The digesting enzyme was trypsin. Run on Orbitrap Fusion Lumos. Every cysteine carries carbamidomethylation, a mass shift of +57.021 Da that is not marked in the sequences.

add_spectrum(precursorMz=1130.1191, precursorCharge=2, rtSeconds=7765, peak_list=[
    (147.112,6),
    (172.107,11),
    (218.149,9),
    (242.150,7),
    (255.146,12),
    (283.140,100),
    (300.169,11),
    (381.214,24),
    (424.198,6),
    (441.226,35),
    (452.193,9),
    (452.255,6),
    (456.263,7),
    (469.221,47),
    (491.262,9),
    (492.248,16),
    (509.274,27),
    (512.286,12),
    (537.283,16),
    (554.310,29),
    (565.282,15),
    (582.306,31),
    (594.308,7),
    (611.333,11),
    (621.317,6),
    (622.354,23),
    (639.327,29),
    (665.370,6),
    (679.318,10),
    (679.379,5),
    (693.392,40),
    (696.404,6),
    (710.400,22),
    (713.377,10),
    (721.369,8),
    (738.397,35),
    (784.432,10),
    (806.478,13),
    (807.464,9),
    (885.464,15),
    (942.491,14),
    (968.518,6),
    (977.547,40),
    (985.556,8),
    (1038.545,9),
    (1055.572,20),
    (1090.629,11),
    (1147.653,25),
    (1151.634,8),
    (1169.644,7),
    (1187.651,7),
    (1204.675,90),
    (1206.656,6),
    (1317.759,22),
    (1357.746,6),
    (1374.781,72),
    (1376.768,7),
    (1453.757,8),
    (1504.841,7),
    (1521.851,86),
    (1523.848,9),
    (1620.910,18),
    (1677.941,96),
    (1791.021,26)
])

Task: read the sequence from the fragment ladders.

At charge 2+, a precursor m/z of 1130.1191 gives a neutral mass of 2258.224 Da.

y series, reading in from the C-terminus, initial value water plus a proton (19.018):
y1 147.112: +128.094 = K
y2 218.149: +71.037 = A
y3 381.214: +163.065 = Y
y4 509.274: +128.060 = Q
y5 622.354: +113.080 = L/I
y6 693.392: +71.038 = A
y7 806.478: +113.086 = L/I
y9 977.547: +171.069 = a mass that would fit G + N
y10 1090.629: +113.082 = L/I
y11 1147.653: +57.024 = G
y12 1204.675: +57.022 = G
y13 1317.759: +113.084 = L/I
y14 1374.781: +57.022 = G
y15 1521.851: +147.070 = F
y16 1620.910: +99.059 = V
y17 1677.941: +57.031 = G
y18 1791.021: +113.080 = L/I
The last y ion falls 468.21 short of MH+, which corresponds to an open gap

b ladder (N-terminus first), start = proton (1.007):
b? 283.140: +282.133 = an open gap
b? 469.221: +186.081 = W
b? 582.306: +113.085 = L/I
b? 639.327: +57.021 = G
b? 738.397: +99.070 = V
b? 885.464: +147.067 = F
b? 942.491: +57.027 = G
b? 1055.572: +113.081 = L/I
b? 1453.757: +398.185 = an open gap

So far the sequence reads <gap 282.133>WLGVFGLGGL<gap 171.069>LALQYAK, with masses in place of the unread parts. L stands for leucine or isoleucine, which have the same mass.

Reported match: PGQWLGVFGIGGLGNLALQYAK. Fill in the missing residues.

- PGQ: calculated 282.133, observed 282.133
- GN: calculated 171.064, observed 171.069
Whole peptide: calculated 2258.221 Da, measured 2258.224.

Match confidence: 0.99
Explained peaks: y1 = 147.11; y2 = 218.15; y3 = 381.21; y4 = 509.27; y5 = 622.35; y6 = 693.39; y7 = 806.48; y9 = 977.55; y10 = 1090.63; y11 = 1147.65; y12 = 1204.68; y13 = 1317.76; y14 = 1374.78; y15 = 1521.85; y16 = 1620.91; y17 = 1677.94; y18 = 1791.02; b3 = 283.14; b4 = 469.22; b5 = 582.31; b6 = 639.33; b7 = 738.40; b8 = 885.46; b9 = 942.49; b10 = 1055.57; b15 = 1453.76; y4-H2O = 491.26; y4-NH3 = 492.25; y12-NH3 = 1187.65; y14-NH3 = 1357.75; y14-NH3(2+) = 679.38; b4-NH3 = 452.19; b5-NH3 = 565.28; b6-H2O = 621.32; b7-NH3 = 721.37; b10-NH3 = 1038.55; a3 = 255.15; a4 = 441.23; a5 = 554.31; a6 = 611.33; a7 = 710.40; int LQ = 242.15; int WLGV = 456.26